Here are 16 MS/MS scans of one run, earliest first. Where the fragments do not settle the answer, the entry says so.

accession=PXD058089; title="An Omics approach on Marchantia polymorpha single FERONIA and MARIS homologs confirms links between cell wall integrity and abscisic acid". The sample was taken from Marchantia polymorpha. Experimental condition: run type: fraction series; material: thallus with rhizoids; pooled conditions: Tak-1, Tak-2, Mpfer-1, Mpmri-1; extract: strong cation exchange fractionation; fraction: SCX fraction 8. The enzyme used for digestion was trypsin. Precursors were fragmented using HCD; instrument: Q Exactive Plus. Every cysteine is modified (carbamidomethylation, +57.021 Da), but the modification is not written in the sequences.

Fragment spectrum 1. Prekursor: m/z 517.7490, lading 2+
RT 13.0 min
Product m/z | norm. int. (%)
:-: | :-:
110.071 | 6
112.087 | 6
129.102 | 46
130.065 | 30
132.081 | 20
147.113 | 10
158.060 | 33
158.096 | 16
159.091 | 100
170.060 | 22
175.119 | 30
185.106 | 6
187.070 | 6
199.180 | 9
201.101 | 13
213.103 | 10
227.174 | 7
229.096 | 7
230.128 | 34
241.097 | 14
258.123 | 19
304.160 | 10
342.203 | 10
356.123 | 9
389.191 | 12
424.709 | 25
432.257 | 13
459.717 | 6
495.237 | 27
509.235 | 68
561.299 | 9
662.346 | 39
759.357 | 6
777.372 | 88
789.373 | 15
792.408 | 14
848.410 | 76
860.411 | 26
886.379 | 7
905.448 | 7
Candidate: WADTEKER - secure
Precursor mass error: +0.6 ppm | Organism: Marchantia polymorpha | Neutral mass: 1033.483 Da
Interpreted peaks: 112.087 (imm(R-NH3)), 159.091 (imm(W)), 175.119 (y1), 187.070 (int. AD), 230.128 (a2), 258.123 (b2), 304.160 (y2), 389.191 (y6++), 424.709 (y7++), 432.257 (y3), 509.235 (precursor-NH3++), 561.299 (y4), 662.346 (y5), 759.357 (y6-H2O), 777.372 (y6), 848.410 (y7)

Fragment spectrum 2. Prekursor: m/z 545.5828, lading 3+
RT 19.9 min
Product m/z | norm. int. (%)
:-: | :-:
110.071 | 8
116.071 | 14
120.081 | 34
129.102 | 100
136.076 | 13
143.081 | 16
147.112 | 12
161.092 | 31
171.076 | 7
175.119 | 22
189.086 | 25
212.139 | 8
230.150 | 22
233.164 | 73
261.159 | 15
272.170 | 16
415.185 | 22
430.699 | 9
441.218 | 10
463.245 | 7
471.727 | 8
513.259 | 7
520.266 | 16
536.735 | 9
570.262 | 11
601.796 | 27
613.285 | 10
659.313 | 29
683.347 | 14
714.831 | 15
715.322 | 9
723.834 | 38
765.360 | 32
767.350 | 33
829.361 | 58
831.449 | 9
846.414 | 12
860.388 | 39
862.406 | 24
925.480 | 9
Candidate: TSEDYNGGKIEHER - secure
Precursor mass error: -4.1 ppm | Neutral mass: 1633.727 Da
Interpreted peaks: 110.071 (imm(H)), 136.076 (imm(Y)), 161.092 (a2), 171.076 (b2-H2O), 175.119 (y1), 189.086 (b2), 441.218 (y3), 463.245 (y8++), 520.266 (y9++), 570.262 (y4), 601.796 (y10++), 659.313 (y11++), 683.347 (y5), 714.831 (y12-H2O++), 715.322 (y12-NH3++), 723.834 (y12++), 767.350 (y13++), 925.480 (y8)

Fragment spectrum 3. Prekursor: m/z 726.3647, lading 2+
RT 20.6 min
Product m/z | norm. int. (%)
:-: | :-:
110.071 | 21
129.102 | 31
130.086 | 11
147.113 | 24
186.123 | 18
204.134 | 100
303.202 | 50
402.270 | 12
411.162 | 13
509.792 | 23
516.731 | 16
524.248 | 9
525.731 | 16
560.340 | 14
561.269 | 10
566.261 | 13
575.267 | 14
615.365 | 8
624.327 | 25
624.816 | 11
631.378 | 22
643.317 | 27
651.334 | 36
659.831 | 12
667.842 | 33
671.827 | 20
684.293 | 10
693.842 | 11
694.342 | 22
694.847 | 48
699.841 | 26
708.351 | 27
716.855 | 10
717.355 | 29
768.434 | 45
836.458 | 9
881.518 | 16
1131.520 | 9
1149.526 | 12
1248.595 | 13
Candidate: M[Oxidation]EAM[Oxidation]VNLATVGVGK - favoured; M[Oxidation]EAM[Oxidation]VNLATGVVGK - outside chance
Two adjacent residues could be the other way round.
Neutral mass: 1450.715 Da
Interpreted peaks, taking the likeliest candidate: 129.102 (y1-H2O), 130.086 (y1-NH3), 147.113 (y1), 186.123 (y2-H2O), 204.134 (y2), 303.202 (y3), 560.340 (y6), 631.378 (y7), 717.355 (precursor-H2O++), 1131.520 (b11-H2O), 1149.526 (b11), 1248.595 (b12)

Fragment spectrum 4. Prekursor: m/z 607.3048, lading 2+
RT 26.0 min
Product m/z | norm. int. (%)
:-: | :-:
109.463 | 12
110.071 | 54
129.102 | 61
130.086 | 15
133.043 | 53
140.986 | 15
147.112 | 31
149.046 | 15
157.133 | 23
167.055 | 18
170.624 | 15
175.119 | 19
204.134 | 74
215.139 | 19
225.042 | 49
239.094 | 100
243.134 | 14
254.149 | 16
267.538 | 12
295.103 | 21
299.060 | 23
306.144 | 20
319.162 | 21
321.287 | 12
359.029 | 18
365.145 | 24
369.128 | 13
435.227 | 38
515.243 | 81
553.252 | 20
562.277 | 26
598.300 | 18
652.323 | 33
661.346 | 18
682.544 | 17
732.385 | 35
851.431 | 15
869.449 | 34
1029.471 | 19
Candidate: ALCHAVSGVDGK - secure
Precursor mass error: +2.4 ppm | Neutral mass: 1212.595 Da
Interpreted peaks: 110.071 (imm(H)), 129.102 (y1-H2O), 130.086 (y1-NH3), 133.043 (imm(C(cam))), 147.112 (y1), 157.133 (a2), 204.134 (y2), 319.162 (y3), 435.227 (y9++), 515.243 (y10++), 553.252 (b5), 562.277 (y6), 598.300 (precursor-H2O++), 652.323 (b6), 661.346 (y7), 732.385 (y8), 851.431 (y9-H2O), 869.449 (y9), 1029.471 (y10)

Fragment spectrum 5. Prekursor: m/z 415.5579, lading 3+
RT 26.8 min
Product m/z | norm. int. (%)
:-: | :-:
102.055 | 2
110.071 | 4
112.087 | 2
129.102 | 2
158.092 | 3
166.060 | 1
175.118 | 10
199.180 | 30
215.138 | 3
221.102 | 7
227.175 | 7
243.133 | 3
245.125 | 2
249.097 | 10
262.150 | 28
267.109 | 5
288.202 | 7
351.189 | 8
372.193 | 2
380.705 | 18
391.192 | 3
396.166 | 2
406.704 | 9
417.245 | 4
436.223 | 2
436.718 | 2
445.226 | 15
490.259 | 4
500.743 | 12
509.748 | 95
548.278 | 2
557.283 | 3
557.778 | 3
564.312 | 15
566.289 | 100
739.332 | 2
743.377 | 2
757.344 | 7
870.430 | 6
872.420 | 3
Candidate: ILEENRVESR - secure
Precursor mass error: -0.2 ppm | Neutral mass: 1243.652 Da
Interpreted peaks: 102.055 (imm(E)), 112.087 (imm(R-NH3)), 158.092 (y1-NH3), 175.118 (y1), 199.180 (a2), 215.138 (int. LE-CO), 227.175 (b2), 243.133 (int. LE), 245.125 (y2-NH3), 262.150 (y2), 372.193 (y6-NH3++), 380.705 (y6++), 391.192 (y3), 436.223 (y7-H2O++), 445.226 (y7++), 490.259 (y4), 500.743 (y8-H2O++), 509.748 (y8++), 557.283 (y9-H2O++), 557.778 (y9-NH3++), 566.289 (y9++), 743.377 (y6-NH3), 872.420 (y7-NH3)

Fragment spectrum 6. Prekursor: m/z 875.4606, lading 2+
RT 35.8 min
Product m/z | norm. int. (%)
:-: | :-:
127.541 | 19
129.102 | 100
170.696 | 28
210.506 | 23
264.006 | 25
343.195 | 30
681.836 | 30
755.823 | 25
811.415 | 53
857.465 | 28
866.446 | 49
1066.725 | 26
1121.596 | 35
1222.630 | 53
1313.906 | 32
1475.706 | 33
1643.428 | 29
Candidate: KVDNATGDTNFQALKK - probable
Precursor mass error: +0.5 ppm | Organism: Marchantia polymorpha | Neutral mass: 1748.907 Da
Interpreted peaks: 129.102 (y1-H2O), 343.195 (b3), 811.415 (y15++), 866.446 (precursor-H2O++), 1121.596 (y10), 1222.630 (y11), 1475.706 (b14)

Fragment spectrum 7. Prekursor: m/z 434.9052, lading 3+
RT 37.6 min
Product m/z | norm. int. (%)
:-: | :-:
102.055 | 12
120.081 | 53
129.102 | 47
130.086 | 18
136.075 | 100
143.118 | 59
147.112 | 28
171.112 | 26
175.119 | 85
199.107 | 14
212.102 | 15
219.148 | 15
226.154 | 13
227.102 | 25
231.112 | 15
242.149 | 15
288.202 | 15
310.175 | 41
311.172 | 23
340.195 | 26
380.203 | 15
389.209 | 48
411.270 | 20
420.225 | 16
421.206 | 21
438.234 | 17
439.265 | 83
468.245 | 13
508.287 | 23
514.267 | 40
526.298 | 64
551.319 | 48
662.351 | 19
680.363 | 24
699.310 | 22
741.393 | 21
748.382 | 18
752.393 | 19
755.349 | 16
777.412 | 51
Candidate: KPNVSPELQYK - secure
Precursor mass error: -3.2 ppm | Organism: Marchantia polymorpha | Neutral mass: 1301.694 Da
Interpreted peaks: 102.055 (imm(E)), 129.102 (y1-H2O), 130.086 (y1-NH3), 136.075 (imm(Y)), 147.112 (y1), 199.107 (int. PE-CO), 212.102 (int. PN), 226.154 (b2), 227.102 (int. PE), 242.149 (int. LQ), 310.175 (y2), 311.172 (int. PNV), 340.195 (b3), 380.203 (y6-H2O++), 389.209 (y6++), 411.270 (a4), 420.225 (y3-H2O), 421.206 (y3-NH3), 438.234 (y3), 439.265 (b4), 468.245 (int. PELQ), 508.287 (b5-H2O), 526.298 (b5), 551.319 (y4), 662.351 (y5-H2O), 680.363 (y5), 752.393 (b7), 777.412 (y6)

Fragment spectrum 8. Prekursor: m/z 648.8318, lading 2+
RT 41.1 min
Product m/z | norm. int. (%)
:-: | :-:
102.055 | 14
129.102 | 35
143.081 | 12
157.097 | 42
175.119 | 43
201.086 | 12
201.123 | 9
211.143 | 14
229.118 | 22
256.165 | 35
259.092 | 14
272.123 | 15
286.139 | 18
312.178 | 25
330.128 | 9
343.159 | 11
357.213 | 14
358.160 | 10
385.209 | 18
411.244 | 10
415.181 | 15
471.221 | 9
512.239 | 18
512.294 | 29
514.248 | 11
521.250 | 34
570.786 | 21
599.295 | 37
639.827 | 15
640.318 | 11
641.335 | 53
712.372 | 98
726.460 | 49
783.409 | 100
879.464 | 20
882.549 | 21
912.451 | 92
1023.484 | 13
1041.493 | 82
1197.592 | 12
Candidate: VGVEEAAETVHR - secure
Precursor mass error: +1.6 ppm | Neutral mass: 1295.649 Da
Interpreted peaks: 102.055 (imm(E)), 129.102 (a2), 143.081 (int. AA), 157.097 (b2), 175.119 (y1), 201.086 (int. EA), 201.123 (int. TV), 229.118 (int. VE), 256.165 (b3), 259.092 (int. EE), 272.123 (int. EAA), 286.139 (int. GVE), 312.178 (y2), 330.128 (int. EEA), 357.213 (a4), 358.160 (int. VEE), 385.209 (b4), 411.244 (y3), 415.181 (int. GVEE), 512.294 (y4), 514.248 (b5), 521.250 (y9++), 570.786 (y10++), 599.295 (y11++), 639.827 (precursor-H2O++), 640.318 (precursor-NH3++), 641.335 (y5), 712.372 (y6), 783.409 (y7), 912.451 (y8), 1023.484 (y9-H2O), 1041.493 (y9), 1197.592 (y11)

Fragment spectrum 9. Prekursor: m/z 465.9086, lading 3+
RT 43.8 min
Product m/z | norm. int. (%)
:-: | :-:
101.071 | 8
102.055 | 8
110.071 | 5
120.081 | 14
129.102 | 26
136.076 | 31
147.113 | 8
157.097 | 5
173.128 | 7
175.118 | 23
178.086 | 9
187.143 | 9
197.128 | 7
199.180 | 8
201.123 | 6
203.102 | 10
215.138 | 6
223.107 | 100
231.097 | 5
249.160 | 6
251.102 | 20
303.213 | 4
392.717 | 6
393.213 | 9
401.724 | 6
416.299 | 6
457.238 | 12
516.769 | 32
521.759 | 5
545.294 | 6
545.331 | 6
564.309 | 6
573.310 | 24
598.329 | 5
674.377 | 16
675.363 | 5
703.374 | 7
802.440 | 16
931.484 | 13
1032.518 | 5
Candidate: SYLTEQEELKR - secure
Precursor mass error: -0.1 ppm | Neutral mass: 1394.704 Da
Interpreted peaks: 101.071 (imm(Q)), 102.055 (imm(E)), 136.076 (imm(Y)), 175.118 (y1), 187.143 (int. LT-CO), 197.128 (int. LT-H2O), 203.102 (int. TE-CO), 215.138 (int. LT), 223.107 (a2), 231.097 (int. TE), 251.102 (b2), 303.213 (y2), 392.717 (y6-H2O++), 393.213 (y6-NH3++), 401.724 (y6++), 416.299 (y3), 457.238 (y7-H2O++), 516.769 (y8++), 564.309 (y9-H2O++), 573.310 (y9++), 674.377 (y5), 802.440 (y6), 931.484 (y7)

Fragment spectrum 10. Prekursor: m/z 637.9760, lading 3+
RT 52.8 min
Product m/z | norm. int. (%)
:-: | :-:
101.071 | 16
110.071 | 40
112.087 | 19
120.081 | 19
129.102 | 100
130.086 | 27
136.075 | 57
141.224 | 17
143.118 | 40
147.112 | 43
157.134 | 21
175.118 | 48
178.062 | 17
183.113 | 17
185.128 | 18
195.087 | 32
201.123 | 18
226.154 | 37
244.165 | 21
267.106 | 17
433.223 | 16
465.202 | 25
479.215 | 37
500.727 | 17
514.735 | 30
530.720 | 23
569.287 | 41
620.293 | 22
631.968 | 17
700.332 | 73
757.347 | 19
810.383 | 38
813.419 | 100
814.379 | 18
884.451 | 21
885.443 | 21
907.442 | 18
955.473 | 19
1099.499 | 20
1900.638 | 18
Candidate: VAAVHGM[Oxidation]AGM[Oxidation]AAIMASTYK - probable
Precursor mass error: +0.5 ppm | Organism: Marchantia polymorpha | Neutral mass: 1910.906 Da
Interpreted peaks: 110.071 (imm(H)), 129.102 (y1-H2O), 130.086 (y1-NH3), 136.075 (imm(Y)), 143.118 (a2), 147.112 (y1), 157.134 (int. AI-CO), 185.128 (int. AI), 195.087 (int. HG), 479.215 (b10++), 514.735 (b11++), 569.287 (y5), 631.968 (precursor-H2O+++), 700.332 (y6), 810.383 (b9), 813.419 (y7), 884.451 (y8), 1099.499 (b12)

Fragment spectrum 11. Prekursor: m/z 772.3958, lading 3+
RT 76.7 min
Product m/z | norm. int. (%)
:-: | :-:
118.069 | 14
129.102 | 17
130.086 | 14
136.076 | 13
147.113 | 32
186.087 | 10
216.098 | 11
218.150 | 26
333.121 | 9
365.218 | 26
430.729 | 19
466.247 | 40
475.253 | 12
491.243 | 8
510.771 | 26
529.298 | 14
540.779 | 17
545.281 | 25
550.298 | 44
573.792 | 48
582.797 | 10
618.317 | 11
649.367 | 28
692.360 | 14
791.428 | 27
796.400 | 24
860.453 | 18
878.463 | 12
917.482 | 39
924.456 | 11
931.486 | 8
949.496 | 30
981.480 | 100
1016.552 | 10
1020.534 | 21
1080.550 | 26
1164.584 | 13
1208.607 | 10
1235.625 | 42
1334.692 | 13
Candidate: KGETIYVSAASGAVGQM[Oxidation]VGQFAK - secure
Precursor mass error: +1.2 ppm | Neutral mass: 2314.166 Da
Interpreted peaks: 129.102 (y1-H2O), 130.086 (y1-NH3), 136.076 (imm(Y)), 147.113 (y1), 186.087 (int. GQ), 216.098 (int. ASG), 218.150 (y2), 333.121 (int. GQM[Oxidation]), 365.218 (y3), 430.729 (b8-H2O++), 466.247 (b9-H2O++), 475.253 (b9++), 491.243 (y9++), 510.771 (b10++), 529.298 (b5), 540.779 (y10++), 545.281 (b11-H2O++), 550.298 (y5), 573.792 (b12-H2O++), 582.797 (b12++), 618.317 (b13++), 649.367 (y6), 692.360 (b6), 791.428 (b7), 796.400 (y7), 860.453 (b8-H2O), 878.463 (b8), 917.482 (y9-CH4SO), 924.456 (y8), 931.486 (b9-H2O), 949.496 (b9), 981.480 (y9), 1016.552 (y10-CH4SO), 1020.534 (b10), 1080.550 (y10), 1164.584 (b12), 1208.607 (y12), 1235.625 (b13), 1334.692 (b14)

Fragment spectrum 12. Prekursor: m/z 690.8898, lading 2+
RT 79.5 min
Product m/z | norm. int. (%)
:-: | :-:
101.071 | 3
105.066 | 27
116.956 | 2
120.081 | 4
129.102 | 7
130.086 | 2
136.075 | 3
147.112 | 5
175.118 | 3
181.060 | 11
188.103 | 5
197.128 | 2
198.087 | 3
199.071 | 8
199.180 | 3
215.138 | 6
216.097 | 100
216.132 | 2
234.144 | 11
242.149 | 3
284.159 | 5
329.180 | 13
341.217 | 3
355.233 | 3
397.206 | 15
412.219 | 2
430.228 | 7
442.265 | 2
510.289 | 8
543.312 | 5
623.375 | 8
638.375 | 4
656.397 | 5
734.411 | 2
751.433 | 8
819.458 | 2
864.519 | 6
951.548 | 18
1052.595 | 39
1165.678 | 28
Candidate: SQITSLQLLYSK - secure
Precursor mass error: -0.7 ppm | Organism: Marchantia polymorpha | Neutral mass: 1379.765 Da
Interpreted peaks: 101.071 (imm(Q)), 129.102 (y1-H2O), 130.086 (y1-NH3), 136.075 (imm(Y)), 147.112 (y1), 188.103 (a2), 197.128 (int. IT-H2O), 198.087 (b2-H2O), 199.071 (b2-NH3), 215.138 (int. IT), 216.097 (b2), 216.132 (y2-H2O), 234.144 (y2), 242.149 (int. QI), 329.180 (b3), 355.233 (int. LQL), 397.206 (y3), 412.219 (b4-H2O), 430.228 (b4), 442.265 (int. SLQL), 510.289 (y4), 623.375 (y5), 734.411 (y6-NH3), 751.433 (y6), 864.519 (y7), 951.548 (y8), 1052.595 (y9), 1165.678 (y10)

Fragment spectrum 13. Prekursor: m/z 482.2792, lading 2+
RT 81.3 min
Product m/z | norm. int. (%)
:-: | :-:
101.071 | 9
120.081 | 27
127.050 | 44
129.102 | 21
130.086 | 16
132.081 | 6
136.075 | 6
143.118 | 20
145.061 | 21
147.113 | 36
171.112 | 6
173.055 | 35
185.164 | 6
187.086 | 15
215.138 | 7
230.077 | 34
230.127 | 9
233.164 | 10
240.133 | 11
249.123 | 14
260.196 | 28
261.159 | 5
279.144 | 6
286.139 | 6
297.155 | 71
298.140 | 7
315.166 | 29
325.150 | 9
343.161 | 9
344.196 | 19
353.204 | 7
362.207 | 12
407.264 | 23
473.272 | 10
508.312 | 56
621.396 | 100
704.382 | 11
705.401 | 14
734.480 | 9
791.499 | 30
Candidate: GDGLITFLK - secure
Precursor mass error: +0.2 ppm | Organism: Marchantia polymorpha | Neutral mass: 962.544 Da
Interpreted peaks: 120.081 (imm(F)), 129.102 (y1-H2O), 130.086 (y1-NH3), 143.118 (int. GL-CO), 145.061 (a2), 147.113 (y1), 171.112 (int. GL), 173.055 (b2), 215.138 (int. IT), 230.077 (b3), 233.164 (int. FL-CO), 249.123 (int. TF), 260.196 (y2), 261.159 (int. FL), 286.139 (int. DGL), 315.166 (a4), 325.150 (b4-H2O), 343.161 (b4), 344.196 (int. ITF-H2O), 362.207 (int. ITF), 407.264 (y3), 473.272 (precursor-H2O++), 508.312 (y4), 621.396 (y5), 734.480 (y6), 791.499 (y7)

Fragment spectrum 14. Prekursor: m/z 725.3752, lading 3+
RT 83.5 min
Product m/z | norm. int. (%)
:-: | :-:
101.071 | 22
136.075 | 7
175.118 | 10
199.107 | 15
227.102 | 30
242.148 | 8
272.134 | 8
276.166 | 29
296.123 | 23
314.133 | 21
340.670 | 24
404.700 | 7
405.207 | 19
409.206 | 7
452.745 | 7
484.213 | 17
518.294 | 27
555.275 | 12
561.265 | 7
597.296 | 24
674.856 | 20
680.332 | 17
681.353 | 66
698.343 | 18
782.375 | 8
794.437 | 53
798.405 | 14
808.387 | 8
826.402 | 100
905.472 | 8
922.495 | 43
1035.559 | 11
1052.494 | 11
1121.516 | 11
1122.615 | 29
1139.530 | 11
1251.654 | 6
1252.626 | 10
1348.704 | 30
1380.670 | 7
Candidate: DRPDLTQPESLQLYLETR - secure
Precursor mass error: +1.0 ppm | Neutral mass: 2173.104 Da
Interpreted peaks: 101.071 (imm(Q)), 136.075 (imm(Y)), 175.118 (y1), 199.107 (int. PE-CO), 227.102 (int. PE), 242.148 (int. LQ), 272.134 (b2), 276.166 (y2), 296.123 (int. PES-H2O), 314.133 (int. PES), 340.670 (b6-H2O++), 404.700 (b7-H2O++), 405.207 (y3), 452.745 (y7-H2O++), 484.213 (b4), 518.294 (y4), 555.275 (int. PDLTQ), 561.265 (b10-H2O++), 597.296 (b5), 674.856 (y11++), 680.332 (b6-H2O), 681.353 (y5), 698.343 (b6), 794.437 (y6), 798.405 (a7), 808.387 (b7-H2O), 826.402 (b7), 905.472 (y7-NH3), 922.495 (y7), 1052.494 (b9), 1121.516 (b10-H2O), 1122.615 (y9), 1139.530 (b10), 1251.654 (y10), 1348.704 (y11), 1380.670 (b12)

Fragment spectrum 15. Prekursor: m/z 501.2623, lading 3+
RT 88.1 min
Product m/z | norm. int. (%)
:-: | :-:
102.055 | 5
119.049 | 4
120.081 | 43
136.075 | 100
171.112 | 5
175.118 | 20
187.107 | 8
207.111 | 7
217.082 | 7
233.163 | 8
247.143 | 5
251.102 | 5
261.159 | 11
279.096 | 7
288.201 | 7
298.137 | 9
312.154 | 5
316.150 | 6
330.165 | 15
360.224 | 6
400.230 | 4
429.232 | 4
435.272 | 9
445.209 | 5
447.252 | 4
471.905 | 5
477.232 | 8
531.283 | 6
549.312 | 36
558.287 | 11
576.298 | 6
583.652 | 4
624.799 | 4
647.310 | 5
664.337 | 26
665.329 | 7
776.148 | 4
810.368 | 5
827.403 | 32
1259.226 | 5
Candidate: VSELFVYDNFIR - secure
Precursor mass error: +2.5 ppm | Organism: Marchantia polymorpha | Neutral mass: 1500.765 Da
Interpreted peaks: 102.055 (imm(E)), 120.081 (imm(F)), 136.075 (imm(Y)), 175.118 (y1), 187.107 (b2), 217.082 (int. SE), 233.163 (int. LF-CO), 247.143 (int. FV), 251.102 (int. YD-CO), 261.159 (int. LF), 279.096 (int. YD), 288.201 (y2), 298.137 (b3-H2O), 312.154 (int. SEL-H2O), 316.150 (b3), 330.165 (int. SEL), 360.224 (int. LFV), 429.232 (b4), 435.272 (y3), 477.232 (int. SELF), 549.312 (y4), 558.287 (b5-H2O), 576.298 (b5), 647.310 (y5-NH3), 664.337 (y5), 810.368 (y6-NH3), 827.403 (y6)

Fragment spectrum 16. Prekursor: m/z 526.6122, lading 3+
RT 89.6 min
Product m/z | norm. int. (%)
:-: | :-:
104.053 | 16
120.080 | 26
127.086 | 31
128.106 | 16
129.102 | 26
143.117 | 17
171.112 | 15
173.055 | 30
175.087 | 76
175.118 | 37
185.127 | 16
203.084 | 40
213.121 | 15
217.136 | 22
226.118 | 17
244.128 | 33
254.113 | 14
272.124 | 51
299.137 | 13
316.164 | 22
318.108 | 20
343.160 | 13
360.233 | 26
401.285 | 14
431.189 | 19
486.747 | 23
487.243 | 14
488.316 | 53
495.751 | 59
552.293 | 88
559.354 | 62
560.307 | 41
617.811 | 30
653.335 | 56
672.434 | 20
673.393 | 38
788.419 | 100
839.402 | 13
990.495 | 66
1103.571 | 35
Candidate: LGSMDSVSEIASIIR - probable
Precursor mass error: +1.1 ppm | Organism: Marchantia polymorpha | Neutral mass: 1576.815 Da
Interpreted peaks: 104.053 (imm(M)), 143.117 (a2), 171.112 (b2), 175.118 (y1), 401.285 (y3), 488.316 (y4), 559.354 (y5), 672.434 (y6)